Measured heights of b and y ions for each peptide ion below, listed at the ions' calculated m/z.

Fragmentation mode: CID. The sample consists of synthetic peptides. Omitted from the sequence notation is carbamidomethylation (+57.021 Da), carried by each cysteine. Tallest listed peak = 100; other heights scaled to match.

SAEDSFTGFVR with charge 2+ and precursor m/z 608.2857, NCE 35
* 175.119/6 (y1)
* 274.187/31 (y2)
* 288.119/14 (b3)
* 403.146/23 (b4)
* 421.256/29 (y3)
* 478.277/97 (y4)
* 490.178/30 (b5)
* 529.251/65 (y9++)
* 564.770/5 (y10++)
* 579.325/100 (y5)
* 637.246/26 (b6)
* 726.393/69 (y6)
* 738.294/37 (b7)
* 795.316/13 (b8)
* 813.425/56 (y7)
* 928.452/74 (y8)
* 942.384/18 (b9)
* 1041.452/23 (b10)
* 1057.495/40 (y9)

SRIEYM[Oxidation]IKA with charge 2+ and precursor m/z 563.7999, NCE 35
* 218.150/13 (y2)
* 244.140/3 (b2)
* 331.234/4 (y3)
* 357.224/4 (b3)
* 385.691/1 (y6++)
* 398.687/16 (b6++)
* 442.233/1 (y7++)
* 455.229/8 (b7++)
* 478.269/5 (y4)
* 486.267/21 (b4)
* 519.276/15 (b8++)
* 520.284/9 (y8++)
* 641.333/9 (y5)
* 649.330/11 (b5)
* 770.375/3 (y6)
* 796.366/44 (b6)
* 883.459/5 (y7)
* 909.450/100 (b7)

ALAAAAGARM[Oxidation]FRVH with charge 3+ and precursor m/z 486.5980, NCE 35
* 185.128/11 (b2)
* 256.166/5 (b3)
* 327.203/3 (b4)
* 353.179/1 (y5++)
* 398.240/3 (b5)
* 466.748/3 (y7++)
* 469.277/4 (b6)
* 495.259/9 (y8++)
* 530.777/17 (y9++)
* 566.296/17 (y10++)
* 602.324/22 (b12++)
* 637.333/100 (y12++)
* 651.859/2 (b13++)
* 693.875/1 (y13++)

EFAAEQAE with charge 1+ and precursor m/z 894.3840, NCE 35
* 347.156/6 (y3)
* 348.155/2 (b3)
* 419.193/4 (b4)
* 476.199/6 (y4)
* 547.236/13 (y5)
* 548.235/12 (b5)
* 618.273/13 (y6)
* 676.294/43 (b6)
* 747.331/100 (b7)
* 765.341/5 (y7)